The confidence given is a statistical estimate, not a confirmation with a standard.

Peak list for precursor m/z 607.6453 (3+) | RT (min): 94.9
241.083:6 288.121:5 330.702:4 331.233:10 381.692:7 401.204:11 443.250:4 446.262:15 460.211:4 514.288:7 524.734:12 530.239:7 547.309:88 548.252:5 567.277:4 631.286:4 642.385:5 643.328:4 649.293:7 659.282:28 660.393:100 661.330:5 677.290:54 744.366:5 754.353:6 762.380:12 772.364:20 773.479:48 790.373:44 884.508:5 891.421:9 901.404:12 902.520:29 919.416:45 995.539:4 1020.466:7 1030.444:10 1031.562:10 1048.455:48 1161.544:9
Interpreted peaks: 288.121 (internal-TDA), 330.702 (y6(2+)), 331.233 (y3), 401.204 (internal-ITDA), 443.250 (y8-NH3(2+)), 446.262 (y4), 460.211 (b7(2+)), 524.734 (b8(2+)), 530.239 (b4-H2O), 547.309 (y5), 548.252 (b4), 642.385 (y6-H2O), 649.293 (a5), 659.282 (b5-H2O), 660.393 (y6), 677.290 (b5), 762.380 (a6), 772.364 (b6-H2O), 773.479 (y7), 790.373 (b6), 884.508 (y8-H2O), 891.421 (a7), 901.404 (b7-H2O), 902.520 (y8), 919.416 (b7), 1020.466 (a8), 1030.444 (b8-H2O), 1031.562 (y9), 1048.455 (b8), 1161.544 (b9)
Proposed sequence: EFRDELEEIITDALK (prob. 0.99)
Elemental formula: C80H129N19O29 | Calculated monoisotopic mass: 1819.9204 Da | Matched intensity: 93% | Backbone bonds with an ion: 9 of 14 | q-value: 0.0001

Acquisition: The sample is from Adineta vaga. Conditions of this sample: material: whole animal soluble protein extract. The proteins underwent trypsin digestion. Instrument for these spectra: timsTOF Pro.